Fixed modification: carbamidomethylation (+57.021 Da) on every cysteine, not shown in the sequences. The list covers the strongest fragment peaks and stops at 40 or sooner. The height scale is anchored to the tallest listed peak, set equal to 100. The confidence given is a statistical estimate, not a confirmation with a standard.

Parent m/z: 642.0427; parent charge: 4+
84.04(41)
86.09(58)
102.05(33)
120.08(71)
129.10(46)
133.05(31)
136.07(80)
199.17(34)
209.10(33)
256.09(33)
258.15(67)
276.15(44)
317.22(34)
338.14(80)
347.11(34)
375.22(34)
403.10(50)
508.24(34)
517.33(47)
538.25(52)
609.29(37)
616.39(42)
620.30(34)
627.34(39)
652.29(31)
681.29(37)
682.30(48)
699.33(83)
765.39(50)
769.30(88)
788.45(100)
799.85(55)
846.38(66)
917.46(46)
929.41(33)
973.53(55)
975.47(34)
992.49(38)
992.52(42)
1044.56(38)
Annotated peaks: y3+ at 317.22, y5+ at 517.33, y6+ at 616.39, y8+ at 788.45, y10+ at 973.53, y11+ at 1044.56, b3+ at 338.14, b7+ at 846.38, b4-H2O++ at 209.10, b6-H2O+ at 681.29, b8-H2O+ at 929.41, int. SIG at 258.15, imm. L/I at 86.09, imm. F at 120.08
First choice: AHEPTYFTVDCAEAGQGDVSIGIK
Conf.: highly likely
Modified residues: only the fixed ones
Formula: C111H169N29O39S
Precursor error: -17.0 ppm
Share of listed intensity explained: 39%
Bond coverage: 8 of 23
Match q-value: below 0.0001
Protein: Filamin-A (FLNA, P21333)
Location: 786-809
Residues whose order the peaks leave open: A1-E3, P4-F7, T8-E13, G15-Q16, G17-D18, S20-I21, G22-K24

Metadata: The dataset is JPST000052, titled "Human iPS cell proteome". The sample originates from Homo sapiens. Experimental condition: strain: 201B7 (induced pluripotent stem cell line); material: cells. Digestion enzyme: trypsin. Instrument = TripleTOF 5600.